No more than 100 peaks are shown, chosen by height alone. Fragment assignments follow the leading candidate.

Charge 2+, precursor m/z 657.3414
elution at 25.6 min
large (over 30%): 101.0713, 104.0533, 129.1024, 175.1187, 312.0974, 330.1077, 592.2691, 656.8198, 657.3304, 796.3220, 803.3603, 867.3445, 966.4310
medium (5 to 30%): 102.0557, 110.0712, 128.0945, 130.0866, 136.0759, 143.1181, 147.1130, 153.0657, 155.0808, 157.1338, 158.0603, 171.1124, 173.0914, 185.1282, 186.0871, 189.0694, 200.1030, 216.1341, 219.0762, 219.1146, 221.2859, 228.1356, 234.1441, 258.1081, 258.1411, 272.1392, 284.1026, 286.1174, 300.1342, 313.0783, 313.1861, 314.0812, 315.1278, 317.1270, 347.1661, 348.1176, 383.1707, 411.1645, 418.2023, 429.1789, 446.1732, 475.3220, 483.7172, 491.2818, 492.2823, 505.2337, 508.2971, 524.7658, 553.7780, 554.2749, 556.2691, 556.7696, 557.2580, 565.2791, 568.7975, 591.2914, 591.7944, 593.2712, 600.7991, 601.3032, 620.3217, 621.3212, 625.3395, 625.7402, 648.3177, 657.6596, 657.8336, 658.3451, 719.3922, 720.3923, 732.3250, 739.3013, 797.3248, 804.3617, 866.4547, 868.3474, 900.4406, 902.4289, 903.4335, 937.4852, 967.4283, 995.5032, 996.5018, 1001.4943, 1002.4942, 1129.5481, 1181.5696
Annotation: 101.0713 immonium Q, 129.1024 y1-H2O, 104.0533 immonium M, 157.1338 a2, 185.1282 b2, 147.1130 y1, 556.7696 y9-NH3 2+, 1001.4943 y8, 234.1441 y2, 556.2691 y9-H2O 2+, 130.0866 y1-NH3, 600.7991 y10 2+, 900.4406 y7, 313.1861 b3, 565.2791 y9 2+, 1002.4942 y8 isotope, 136.0759 immonium Y, 475.3220 y4, 568.7975 y10-CH4SO 2+, 625.3395 precursor-CH4SO 2+, 216.1341 y2-H2O, 601.3032 y10 2+ isotope, 1129.5481 y9
Top hit: LAQTYM[Oxidation]DKLSK, firm, 99%
Modified residues: oxidation on M6
Molecular formula: C57H96N14O19S
Share of listed intensity explained: 26%
Protein: Amyloid protein-binding protein 2 (APPBP2, Q92624)
Taxon: Homo sapiens
Order not fixed by the main ion series: Y5-D7, K8-L9

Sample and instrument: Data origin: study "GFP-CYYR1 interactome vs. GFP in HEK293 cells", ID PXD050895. Source organism: Homo sapiens. GFP-Trap pull-down from transfected HEK293 lysates, on-bead trypsin/LysC digestion, C18 StageTip desalting; nanoLC (50 cm C18, 91 min gradient) on Q Exactive HF-X, data-dependent top-20 HCD, label-free quantification. Conditions of this sample: strain: HEK293; material: cell lysate; extract: GFP-Trap affinity pull-down. Cleaved with trypsin. Spectra were acquired by HCD fragmentation; the instrument was Q Exactive HF-X.